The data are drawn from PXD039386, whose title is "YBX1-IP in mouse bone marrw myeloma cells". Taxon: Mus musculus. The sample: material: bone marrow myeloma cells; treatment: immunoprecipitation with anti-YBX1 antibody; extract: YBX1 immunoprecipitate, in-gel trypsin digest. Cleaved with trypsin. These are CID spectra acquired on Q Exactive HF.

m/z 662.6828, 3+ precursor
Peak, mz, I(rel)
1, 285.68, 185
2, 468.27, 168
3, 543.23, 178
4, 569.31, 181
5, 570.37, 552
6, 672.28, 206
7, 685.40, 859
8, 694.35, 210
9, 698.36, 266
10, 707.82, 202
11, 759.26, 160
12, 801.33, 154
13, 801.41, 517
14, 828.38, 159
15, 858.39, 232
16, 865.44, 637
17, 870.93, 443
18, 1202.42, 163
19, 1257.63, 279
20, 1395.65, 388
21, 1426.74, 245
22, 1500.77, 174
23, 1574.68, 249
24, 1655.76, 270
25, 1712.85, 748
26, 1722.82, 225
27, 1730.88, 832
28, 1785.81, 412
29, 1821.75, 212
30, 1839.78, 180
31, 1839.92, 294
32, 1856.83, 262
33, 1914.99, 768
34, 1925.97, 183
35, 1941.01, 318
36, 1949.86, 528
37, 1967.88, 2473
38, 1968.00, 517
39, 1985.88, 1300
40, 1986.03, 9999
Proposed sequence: AK[Carbamidomethyl]QTLENERGELANEVK
Confidence in the match: 0.45
Alternative assignments: [Carbamidomethyl]-AKQTLENERGELANEVK [0.45]
Taxon: Mus musculus
Observed mass: 1985.027 Da
Peak labels for the first candidate:
694.35	y12++
801.41	y14++
865.44	y15++
870.93	b15++
1426.74	b12
1500.77	y13
1712.85	y15-NH3
1839.92	b16
1914.99	y16
1986.03	p